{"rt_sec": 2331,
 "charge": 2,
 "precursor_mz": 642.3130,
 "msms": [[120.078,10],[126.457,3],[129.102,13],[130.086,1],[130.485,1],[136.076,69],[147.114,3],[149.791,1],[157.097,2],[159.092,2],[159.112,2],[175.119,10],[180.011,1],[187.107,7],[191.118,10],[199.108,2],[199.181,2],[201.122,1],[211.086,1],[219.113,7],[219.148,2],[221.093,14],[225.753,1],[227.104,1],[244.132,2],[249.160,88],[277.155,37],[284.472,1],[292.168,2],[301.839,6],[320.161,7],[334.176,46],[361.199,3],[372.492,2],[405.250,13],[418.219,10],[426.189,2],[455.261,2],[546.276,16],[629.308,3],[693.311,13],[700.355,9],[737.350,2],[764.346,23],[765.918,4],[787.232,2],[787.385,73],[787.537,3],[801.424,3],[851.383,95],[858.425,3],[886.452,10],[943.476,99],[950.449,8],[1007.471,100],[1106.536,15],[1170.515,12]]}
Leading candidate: IYGVSAM[Oxidation]QGWR
Probability correct: 99%
Could also be: n/a
Mods: oxidation on M7
Chemical formula: C57H86N16O16S
Monoisotopic mass: 1282.6128 Da
Matched intensity: 88%
Cleavages seen: 9 of 10
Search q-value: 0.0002
Protein's organism: Sordaria macrospora
Stretches of unproven order: I1-Y2
Fragment matches: int. GV-CO = 129.102, imm(Y) = 136.076, int. GV = 157.097, imm(W) = 159.092, int. VS-CO = 159.112, y1 = 175.119, int. VS = 187.107, int. YG = 221.093, a2 = 249.160, b2 = 277.155, int. YGV = 320.161, b3 = 334.176, y2 = 361.199, y3 = 418.219, y7²⁺ = 426.189, y4 = 546.276, y5 = 693.311, y6-CH4SO = 700.355, y6 = 764.346, y7-CH4SO = 787.385, y7 = 851.383, y8-CH4SO = 886.452, y9-CH4SO = 943.476, y8 = 950.449, y9 = 1007.471, y10-CH4SO = 1106.536

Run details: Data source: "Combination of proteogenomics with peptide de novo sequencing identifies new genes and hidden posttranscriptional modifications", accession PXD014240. Taxonomy: Sordaria macrospora. The sample: strain: R19027 (wild type); genotype: wild type; genome: PRJNA391581; material: mycelium; time: 7 days; medium: BMM liquid medium; method: trypsin digestion, pH 8. Protease for the digest: trypsin.